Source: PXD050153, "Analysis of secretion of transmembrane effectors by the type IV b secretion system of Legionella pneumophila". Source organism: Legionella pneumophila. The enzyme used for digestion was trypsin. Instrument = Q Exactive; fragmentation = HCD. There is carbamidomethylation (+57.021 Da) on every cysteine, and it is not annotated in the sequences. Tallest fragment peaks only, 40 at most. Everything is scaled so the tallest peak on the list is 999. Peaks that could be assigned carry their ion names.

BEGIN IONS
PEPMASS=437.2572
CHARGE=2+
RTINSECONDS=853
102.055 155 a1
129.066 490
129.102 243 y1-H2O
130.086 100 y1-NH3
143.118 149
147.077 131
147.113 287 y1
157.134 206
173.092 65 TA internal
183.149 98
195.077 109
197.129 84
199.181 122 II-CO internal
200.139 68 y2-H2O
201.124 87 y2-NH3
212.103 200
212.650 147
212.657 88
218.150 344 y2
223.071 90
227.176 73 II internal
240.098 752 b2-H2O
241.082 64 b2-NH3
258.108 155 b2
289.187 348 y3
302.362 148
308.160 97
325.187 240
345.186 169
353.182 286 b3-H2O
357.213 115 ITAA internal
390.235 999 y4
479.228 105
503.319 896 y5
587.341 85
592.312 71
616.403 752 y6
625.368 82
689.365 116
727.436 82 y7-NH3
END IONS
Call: EQIITAAK
Confidence: 99%
Error: +3.6 ppm
Intensity explained: 67%
Bond coverage: 6 of 7
Protein's organism: Legionella pneumophila
Neutral mass: 872.500 Da
Residues whose order the peaks leave open: E1-Q2